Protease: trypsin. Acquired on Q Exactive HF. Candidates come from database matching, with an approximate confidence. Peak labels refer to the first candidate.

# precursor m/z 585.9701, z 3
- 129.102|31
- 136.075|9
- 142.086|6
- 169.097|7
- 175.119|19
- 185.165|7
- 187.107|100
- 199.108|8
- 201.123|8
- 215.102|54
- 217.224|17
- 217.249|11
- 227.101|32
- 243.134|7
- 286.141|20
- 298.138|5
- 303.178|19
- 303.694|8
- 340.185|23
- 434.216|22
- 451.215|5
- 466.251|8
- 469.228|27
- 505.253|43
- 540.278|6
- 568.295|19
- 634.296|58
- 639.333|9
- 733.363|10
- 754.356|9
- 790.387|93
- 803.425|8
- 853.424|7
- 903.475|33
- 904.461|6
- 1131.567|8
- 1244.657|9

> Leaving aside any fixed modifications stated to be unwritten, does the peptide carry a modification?
No modification to report.

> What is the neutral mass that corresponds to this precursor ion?
M = (m/z − 1.00728) × 3 = 1754.888 Da.

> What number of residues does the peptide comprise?
Peptide length = 17 residues.

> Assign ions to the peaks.
ion	m/z
y1	175.119
y3	303.178
y4	434.216
y5	505.253
y6	634.296
y7	733.363
y8	790.387
y9	903.475
y11	1131.567
y12	1244.657
b2	215.102
b3	286.141
b7	754.356
b8	853.424
a2	187.107
internal AP	169.097
internal PE-CO	199.108
internal PE	227.101
internal EI	243.134
internal APE	298.138
internal PEI	340.185
internal PEIE	469.228
internal PEIEV	568.295

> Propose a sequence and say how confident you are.
DVAPEIEVIGVEAMGAR (prob. 99%)

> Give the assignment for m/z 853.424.
The signal at m/z 853.424 is annotated b8: the first 8 residues (DVAPEIEV), charge 1+.

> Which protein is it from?
L-threonine dehydratase (ilvA, A0AAX1K1M0), residues 198 to 214.

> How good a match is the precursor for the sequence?
m/z calculated: 585.9697. Resulting error: +0.7 ppm.

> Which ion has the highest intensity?
m/z 187.107, ion a2, the first 2 residues (DV), charge 1+, minus CO.